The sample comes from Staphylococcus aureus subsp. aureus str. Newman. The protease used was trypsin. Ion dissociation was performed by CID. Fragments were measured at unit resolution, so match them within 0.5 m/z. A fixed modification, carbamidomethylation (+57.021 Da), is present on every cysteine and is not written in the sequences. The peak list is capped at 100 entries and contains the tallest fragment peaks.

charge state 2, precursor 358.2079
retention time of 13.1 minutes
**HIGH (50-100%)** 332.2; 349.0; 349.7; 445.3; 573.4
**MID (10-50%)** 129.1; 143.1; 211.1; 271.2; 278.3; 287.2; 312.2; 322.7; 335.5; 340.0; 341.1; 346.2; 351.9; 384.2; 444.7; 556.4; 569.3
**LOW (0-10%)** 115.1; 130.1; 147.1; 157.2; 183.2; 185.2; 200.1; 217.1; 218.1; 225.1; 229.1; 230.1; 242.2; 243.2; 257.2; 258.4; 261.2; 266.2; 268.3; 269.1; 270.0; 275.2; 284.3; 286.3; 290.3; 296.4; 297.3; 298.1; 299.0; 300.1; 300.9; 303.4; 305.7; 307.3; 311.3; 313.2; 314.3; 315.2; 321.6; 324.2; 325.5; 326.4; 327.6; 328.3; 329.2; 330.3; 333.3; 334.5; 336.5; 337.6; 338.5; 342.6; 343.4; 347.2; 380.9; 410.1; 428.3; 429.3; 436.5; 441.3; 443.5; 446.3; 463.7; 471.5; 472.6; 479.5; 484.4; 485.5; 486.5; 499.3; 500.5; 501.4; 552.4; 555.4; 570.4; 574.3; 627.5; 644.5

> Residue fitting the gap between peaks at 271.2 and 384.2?
Taking the difference yields 113.0, in agreement with leucine or isoleucine (L/I), residue mass 113.1.

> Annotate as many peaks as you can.
147.1 y1, 275.2 y2, 332.2 y3, 445.3 y4, 573.4 y5, 287.2 y5²⁺, 322.7 y6²⁺, 143.1 b2, 271.2 b3, 384.2 b4, 441.3 b5, 569.3 b6, 129.1 y1-H2O, 556.4 y5-NH3, 115.1 a2, 349.0 precursor-H2O²⁺, 446.3 y4 iso1, 570.4 b6 iso1, 574.3 y5 iso1

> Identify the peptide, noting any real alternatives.
  AAQLGQK: 0.99

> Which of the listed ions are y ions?
y1, y2, y3, y4, y5 and y6.

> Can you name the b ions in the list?
b2, b3, b4, b5 and b6.

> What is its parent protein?
Dihydrolipoyl dehydrogenase (pdhD, P0A0E8), residues 28 to 34 (not unique: other genes encoding it, 4).

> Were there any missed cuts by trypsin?
No missed sites.